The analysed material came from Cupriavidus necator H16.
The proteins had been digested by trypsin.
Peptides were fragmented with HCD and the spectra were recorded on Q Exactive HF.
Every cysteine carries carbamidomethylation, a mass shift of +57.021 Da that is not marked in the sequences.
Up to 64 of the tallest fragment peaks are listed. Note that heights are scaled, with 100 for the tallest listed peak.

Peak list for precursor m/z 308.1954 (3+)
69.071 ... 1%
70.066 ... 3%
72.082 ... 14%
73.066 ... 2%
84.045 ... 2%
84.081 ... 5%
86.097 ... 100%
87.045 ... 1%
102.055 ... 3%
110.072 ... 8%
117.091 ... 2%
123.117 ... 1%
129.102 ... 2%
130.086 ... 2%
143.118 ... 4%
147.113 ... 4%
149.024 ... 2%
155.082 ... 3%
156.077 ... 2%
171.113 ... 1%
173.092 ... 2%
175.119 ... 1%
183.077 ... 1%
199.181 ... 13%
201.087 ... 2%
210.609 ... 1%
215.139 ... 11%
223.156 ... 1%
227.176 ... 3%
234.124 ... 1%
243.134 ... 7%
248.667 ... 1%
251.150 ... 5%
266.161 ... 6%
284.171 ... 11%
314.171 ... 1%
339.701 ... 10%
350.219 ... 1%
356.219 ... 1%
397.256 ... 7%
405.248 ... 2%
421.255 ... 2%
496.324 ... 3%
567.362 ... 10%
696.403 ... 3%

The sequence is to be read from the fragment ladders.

Charge 3+ and m/z 308.1954 put the neutral mass of the precursor at 921.564 Da.

y ions: C-terminus first, starting mass water plus a proton (19.018):
y1 147.113: +128.095 = K
y2 284.171: +137.058 = H
y3 397.256: +113.085 = L/I
y4 496.324: +99.068 = V
y5 567.362: +71.038 = A
y6 696.403: +129.041 = E
Remaining mass between the last y ion and MH+: 226.17 = possibly L/I + L/I

Reading the b ions from the N-terminus, with a proton (1.007) as the start:
b2 227.176: +226.169 = possibly L/I + L/I
b3 356.219: +129.043 = E

Sequence with mass gaps: <gap 226.169>EAVLHK. Read L as L or I.

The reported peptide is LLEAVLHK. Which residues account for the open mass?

226.169 = LL (calculated 226.168)
The whole peptide comes to 921.565 Da, against 921.564 measured.

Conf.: 0.99
Matched peaks:
86.097 → imm(L/I)
72.082 → imm(V)
199.181 → a2+
215.139 → int LE-CO
284.171 → y2+
339.701 → y6-H2O++
567.362 → y5+
110.072 → imm(H)
397.256 → y3+
243.134 → int LE
266.161 → y2-H2O+
251.150 → int LH
84.081 → imm(K-NH3)
147.113 → y1+
143.118 → int AV-CO
102.055 → imm(E)
696.403 → y6+
496.324 → y4+
227.176 → b2+
130.086 → y1-NH3+
405.248 → y7++
173.092 → int EA-CO
421.255 → int AVLH
129.102 → y1-H2O+
84.045 → imm(E-H2O)
201.087 → int EA
350.219 → int VLH
171.113 → int AV
314.171 → int LEA
356.219 → b3+
183.077 → int EA-H2O
248.667 → y4++
223.156 → int LH-CO